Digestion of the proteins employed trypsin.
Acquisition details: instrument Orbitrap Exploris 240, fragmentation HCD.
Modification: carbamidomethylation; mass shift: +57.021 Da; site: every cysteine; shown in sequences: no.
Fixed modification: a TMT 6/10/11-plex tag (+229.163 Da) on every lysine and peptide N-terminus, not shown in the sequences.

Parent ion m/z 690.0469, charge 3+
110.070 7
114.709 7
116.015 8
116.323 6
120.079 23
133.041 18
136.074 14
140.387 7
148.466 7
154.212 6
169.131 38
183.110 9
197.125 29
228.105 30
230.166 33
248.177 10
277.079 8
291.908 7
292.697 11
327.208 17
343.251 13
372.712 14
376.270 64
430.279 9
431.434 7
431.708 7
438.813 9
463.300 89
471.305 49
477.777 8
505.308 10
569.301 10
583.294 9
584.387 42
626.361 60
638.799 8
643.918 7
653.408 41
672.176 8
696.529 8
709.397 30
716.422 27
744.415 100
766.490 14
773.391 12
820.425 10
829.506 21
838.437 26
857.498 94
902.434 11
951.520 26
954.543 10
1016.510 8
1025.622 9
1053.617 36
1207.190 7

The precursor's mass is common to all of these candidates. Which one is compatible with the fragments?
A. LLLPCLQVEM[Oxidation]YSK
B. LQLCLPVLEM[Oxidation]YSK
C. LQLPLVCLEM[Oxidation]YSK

(B)
Totals of matched b and y ions: 5 for A, 10 for B and 8 for C.

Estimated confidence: 99%
Annotation: 744.415: b4; 857.498: b5; 463.300: y2; 376.270: y1; 626.361: y3; 471.305: b2; 584.387: b3; 169.131: int(PV-CO); 1053.617: b7; 230.166: tag ion; 709.397: y4-CH4SO; 197.125: int(PV); 716.422: a4; 838.437: y5-CH4SO; 951.520: y6-CH4SO; 829.506: a5; 133.041: imm. C(cam); 136.074: imm. Y; 343.251: b1; 773.391: y4; 902.434: y5; 954.543: b6; 1025.622: a7; 277.079: int(EM[Oxidation])